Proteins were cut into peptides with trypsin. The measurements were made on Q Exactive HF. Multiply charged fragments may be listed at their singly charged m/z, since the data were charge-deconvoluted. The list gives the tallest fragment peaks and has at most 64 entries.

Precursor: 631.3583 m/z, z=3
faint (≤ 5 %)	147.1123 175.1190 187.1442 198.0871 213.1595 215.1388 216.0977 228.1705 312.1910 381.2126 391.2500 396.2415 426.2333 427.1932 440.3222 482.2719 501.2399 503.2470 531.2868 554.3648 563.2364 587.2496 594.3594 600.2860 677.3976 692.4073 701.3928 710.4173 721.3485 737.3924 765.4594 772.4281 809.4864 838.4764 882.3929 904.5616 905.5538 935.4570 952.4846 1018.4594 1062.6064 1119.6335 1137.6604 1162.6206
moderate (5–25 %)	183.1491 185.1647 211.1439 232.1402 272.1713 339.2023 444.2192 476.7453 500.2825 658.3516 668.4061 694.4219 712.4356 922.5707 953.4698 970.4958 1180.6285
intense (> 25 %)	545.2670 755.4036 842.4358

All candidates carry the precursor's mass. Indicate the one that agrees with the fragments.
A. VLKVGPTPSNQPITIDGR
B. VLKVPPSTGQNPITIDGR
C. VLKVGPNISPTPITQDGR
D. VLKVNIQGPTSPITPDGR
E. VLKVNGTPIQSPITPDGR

Final answer: E, VLKVNGTPIQSPITPDGR.

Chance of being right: 0.99
Peak identities: 175.1190 is y1, 232.1402 is y2, 444.2192 is y4, 545.2670 is y5, 658.3516 is y6, 755.4036 is y7, 842.4358 is y8, 970.4958 is y9, 1180.6285 is y11, 213.1595 is b2, 440.3222 is b4, 554.3648 is b5, 712.4356 is b7, 809.4864 is b8, 922.5707 is b9, 1137.6604 is b11, 427.1932 is y4-17, 737.3924 is y7-18, 952.4846 is y9-18, 953.4698 is y9-17, 476.7453 is y9-18^2+, 1162.6206 is y11-18, 594.3594 is b6-17, 694.4219 is b7-18, 396.2415 is b8-18^2+, 904.5616 is b9-18, 185.1647 is a2, 183.1491 is int(PI-28), 187.1442 is int(IT-28), 198.0871 is int(QS-18), 211.1439 is int(PI), 215.1388 is int(IT), 216.0977 is int(QS), 228.1705 is int(KV), 312.1910 is int(TPI), 339.2023 is int(PIQ), 426.2333 is int(PIQS)